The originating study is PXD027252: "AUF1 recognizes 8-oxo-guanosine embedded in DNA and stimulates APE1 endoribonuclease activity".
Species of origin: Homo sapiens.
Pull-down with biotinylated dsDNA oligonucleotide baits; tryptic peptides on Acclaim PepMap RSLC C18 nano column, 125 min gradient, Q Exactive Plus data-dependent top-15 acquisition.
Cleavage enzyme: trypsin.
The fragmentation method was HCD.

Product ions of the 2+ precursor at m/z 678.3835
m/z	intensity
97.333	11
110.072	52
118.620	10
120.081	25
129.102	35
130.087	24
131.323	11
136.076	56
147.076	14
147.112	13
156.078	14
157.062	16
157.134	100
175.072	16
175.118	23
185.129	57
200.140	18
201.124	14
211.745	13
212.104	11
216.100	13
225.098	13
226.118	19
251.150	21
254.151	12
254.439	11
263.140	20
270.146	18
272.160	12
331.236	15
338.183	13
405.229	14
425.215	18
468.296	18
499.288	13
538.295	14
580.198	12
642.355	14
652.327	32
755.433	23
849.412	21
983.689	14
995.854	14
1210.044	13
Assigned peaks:
* 147.112 = y1
* 331.236 = y3
* 468.296 = y4
* 642.355 = y6
* 755.433 = y7
* 499.288 = y9++
* 185.129 = b2
* 272.160 = b3
* 129.102 = y1-H2O
* 130.087 = y1-NH3
* 200.140 = y2-H2O
* 201.124 = y2-NH3
* 538.295 = y5-NH3
* 254.151 = b3-H2O
* 157.134 = a2
* 147.076 = int SS-CO
* 157.062 = int SS-H2O
* 175.072 = int SS
* 225.098 = int SH
* 251.150 = int HL
* 338.183 = int SHL
* 425.215 = int LSSH
* 110.072 = immonium H
Assignment: ALSSLELSSHLAK (confidence 99%)
Modifications: none
Elemental formula: C59H102N16O20
Calculated monoisotopic mass: 1354.7456 Da
Precursor error: +5.0 ppm
Matched intensity: 59%
Cleavages seen: 8 of 12
From protein: Condensin complex subunit 3 (NCAPG, Q9BPX3)
Neutral mass: 1354.752 Da